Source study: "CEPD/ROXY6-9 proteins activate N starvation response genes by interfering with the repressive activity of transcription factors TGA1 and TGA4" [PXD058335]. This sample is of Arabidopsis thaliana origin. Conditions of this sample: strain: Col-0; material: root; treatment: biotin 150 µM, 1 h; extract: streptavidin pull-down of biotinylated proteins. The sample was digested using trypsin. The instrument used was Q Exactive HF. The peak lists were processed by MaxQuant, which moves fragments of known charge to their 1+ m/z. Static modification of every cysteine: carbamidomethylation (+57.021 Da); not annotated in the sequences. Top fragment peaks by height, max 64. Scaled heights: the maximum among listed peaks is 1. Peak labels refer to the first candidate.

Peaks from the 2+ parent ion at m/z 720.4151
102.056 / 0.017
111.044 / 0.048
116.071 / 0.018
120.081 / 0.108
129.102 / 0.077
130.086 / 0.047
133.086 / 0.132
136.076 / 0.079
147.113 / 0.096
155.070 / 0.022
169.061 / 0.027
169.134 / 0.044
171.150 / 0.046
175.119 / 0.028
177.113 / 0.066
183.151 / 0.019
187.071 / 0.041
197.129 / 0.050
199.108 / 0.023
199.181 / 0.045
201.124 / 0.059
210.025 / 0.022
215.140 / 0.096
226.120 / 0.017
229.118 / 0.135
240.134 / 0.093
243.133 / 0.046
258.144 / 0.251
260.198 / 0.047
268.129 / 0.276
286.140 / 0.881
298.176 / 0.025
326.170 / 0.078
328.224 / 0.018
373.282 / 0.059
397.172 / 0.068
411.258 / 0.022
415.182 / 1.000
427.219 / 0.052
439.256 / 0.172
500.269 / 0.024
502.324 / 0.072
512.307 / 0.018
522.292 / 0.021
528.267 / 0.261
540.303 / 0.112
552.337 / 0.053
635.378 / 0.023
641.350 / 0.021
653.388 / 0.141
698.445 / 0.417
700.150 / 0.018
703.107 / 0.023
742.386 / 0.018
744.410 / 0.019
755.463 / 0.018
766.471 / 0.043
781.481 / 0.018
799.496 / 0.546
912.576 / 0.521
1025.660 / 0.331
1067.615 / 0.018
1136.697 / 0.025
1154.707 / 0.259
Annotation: 147.113 [y1]; 260.198 [y2]; 373.282 [y3]; 502.324 [y4]; 698.445 [y6]; 799.496 [y7]; 912.576 [y8]; 1025.660 [y9]; 1154.707 [y10]; 187.071 [b2]; 286.140 [b3]; 415.182 [b4]; 528.267 [b5]; 641.350 [b6]; 129.102 [y1-H2O]; 130.086 [y1-NH3]; 781.481 [y7-H2O]; 1136.697 [y10-H2O]; 169.061 [b2-H2O]; 268.129 [b3-H2O]; 397.172 [b4-H2O]; 258.144 [a3]; 500.269 [a5]; 169.134 [int. PV-CO]; 197.129 [int. PV]; 199.108 [int. TP]; 201.124 [int. TV]; 215.140 [int. IT]; 229.118 [int. VE]; 243.133 [int. EI]; 298.176 [int. TPV]; 326.170 [int. PVE]; 328.224 [int. IIT]; 411.258 [int. ITPV]; 427.219 [int. TPVE]; 439.256 [int. PVEL]; 552.337 [int. PVELI]; 102.056 [imm E]
Candidates:
1. (fo)-GTVEIITPVELIK [80%]
2. GT(fo)VEIITPVELIK [10%]
Observed mass: 1438.816 Da